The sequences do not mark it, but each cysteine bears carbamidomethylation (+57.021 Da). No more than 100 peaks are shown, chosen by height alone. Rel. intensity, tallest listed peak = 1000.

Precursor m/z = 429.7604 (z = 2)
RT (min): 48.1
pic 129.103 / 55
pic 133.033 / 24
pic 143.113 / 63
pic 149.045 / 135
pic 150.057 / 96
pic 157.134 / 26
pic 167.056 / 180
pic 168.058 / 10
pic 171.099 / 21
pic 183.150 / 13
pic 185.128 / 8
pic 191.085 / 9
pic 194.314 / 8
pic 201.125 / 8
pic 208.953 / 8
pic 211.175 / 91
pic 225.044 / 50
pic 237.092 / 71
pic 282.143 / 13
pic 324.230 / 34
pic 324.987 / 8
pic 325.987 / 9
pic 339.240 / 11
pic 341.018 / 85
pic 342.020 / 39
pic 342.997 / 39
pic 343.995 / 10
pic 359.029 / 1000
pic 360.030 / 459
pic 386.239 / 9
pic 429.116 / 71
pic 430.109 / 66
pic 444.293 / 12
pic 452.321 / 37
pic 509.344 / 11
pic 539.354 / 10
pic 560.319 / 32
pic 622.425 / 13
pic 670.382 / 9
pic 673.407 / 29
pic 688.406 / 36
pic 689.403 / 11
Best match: AVKPLLSM (prob. 90%)
Formula: C39H71N9O10S; Monoisotopic mass: 857.5045 Da; Explained intensity: 10%; Cleavages seen: 5 of 7; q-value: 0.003; Species: Brucella abortus; Observed mass: 857.506 Da; Specificity: one end was not made by the enzyme
Matched peaks: 150.057 -> y1; 237.092 -> y2; 509.344 -> b5; 560.319 -> y5; 622.425 -> b6; 670.382 -> y6-H2O; 688.406 -> y6; 689.403 -> y6 iso1

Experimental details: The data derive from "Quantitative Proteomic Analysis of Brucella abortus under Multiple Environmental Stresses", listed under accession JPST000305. The material is from Brucella abortus. Sample details: strain: 104-M; material: cells. The peptides come from proteins digested with trypsin. Data were collected on Q Exactive.